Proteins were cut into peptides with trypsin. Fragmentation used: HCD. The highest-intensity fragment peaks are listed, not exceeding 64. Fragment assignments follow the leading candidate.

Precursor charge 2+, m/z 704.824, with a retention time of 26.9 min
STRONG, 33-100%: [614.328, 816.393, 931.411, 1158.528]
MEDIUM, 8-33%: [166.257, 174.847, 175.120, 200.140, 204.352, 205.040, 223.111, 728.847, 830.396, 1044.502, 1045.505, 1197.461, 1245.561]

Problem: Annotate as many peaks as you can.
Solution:
| m/z | ion |
|---|---|
| 175.120 | y1 +R |
| 614.328 | y4 +IYY |
| 816.393 | y6 +SD |
| 931.411 | y7 +D |
| 1044.502 | y8 +I |
| 1158.528 | y9 +N |
| 1245.561 | y10 +S |
| 223.111 | a2 |
| 1045.505 | y8 iso1 |

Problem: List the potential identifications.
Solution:
1. YSNIDSDIYYR (confidence 99%)

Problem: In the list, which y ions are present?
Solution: y1, y4, y6, y7, y8, y9 and y10.

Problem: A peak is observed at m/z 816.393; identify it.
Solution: The ion observed at m/z 816.393 is y6. It represents the last 6 residues (SDIYYR), charge 1+.

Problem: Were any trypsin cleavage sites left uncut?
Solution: There are none.